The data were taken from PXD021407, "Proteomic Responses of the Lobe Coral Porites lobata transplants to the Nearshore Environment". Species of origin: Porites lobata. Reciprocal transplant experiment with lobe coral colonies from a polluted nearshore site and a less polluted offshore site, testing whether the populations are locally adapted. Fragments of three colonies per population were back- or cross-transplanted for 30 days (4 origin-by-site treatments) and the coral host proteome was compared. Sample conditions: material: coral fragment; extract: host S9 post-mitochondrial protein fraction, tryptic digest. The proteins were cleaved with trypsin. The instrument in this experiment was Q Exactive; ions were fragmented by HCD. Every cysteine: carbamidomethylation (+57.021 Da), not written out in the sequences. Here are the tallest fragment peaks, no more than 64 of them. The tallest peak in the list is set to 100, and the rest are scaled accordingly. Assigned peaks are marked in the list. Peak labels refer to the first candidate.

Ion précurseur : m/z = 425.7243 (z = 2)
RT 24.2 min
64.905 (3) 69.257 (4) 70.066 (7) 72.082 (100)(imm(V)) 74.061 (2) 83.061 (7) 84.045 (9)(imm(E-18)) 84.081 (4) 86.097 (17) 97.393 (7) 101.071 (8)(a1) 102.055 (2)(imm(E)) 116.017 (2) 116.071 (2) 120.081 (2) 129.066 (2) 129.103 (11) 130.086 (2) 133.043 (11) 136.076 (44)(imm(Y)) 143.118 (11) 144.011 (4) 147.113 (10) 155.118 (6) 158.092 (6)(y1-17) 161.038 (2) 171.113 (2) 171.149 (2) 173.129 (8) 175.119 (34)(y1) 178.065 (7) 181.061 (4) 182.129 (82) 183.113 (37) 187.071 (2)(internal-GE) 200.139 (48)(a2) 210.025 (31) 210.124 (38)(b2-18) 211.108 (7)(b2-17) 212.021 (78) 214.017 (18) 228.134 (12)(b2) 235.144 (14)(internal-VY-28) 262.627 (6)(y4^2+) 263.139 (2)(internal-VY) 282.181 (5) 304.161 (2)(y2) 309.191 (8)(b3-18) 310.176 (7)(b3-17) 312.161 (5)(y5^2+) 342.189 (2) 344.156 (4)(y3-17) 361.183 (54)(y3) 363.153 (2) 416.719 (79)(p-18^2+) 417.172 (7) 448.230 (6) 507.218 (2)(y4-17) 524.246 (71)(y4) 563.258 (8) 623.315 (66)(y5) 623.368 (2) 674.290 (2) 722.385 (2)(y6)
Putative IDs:
- QVVYGER, probability 99%
Mods: none | Calculated monoisotopic mass: 849.4345 Da | Error: -0.5 ppm | Explained intensity: 60% | Precursor neutral mass: 849.434 Da | Residues the ladder does not order: none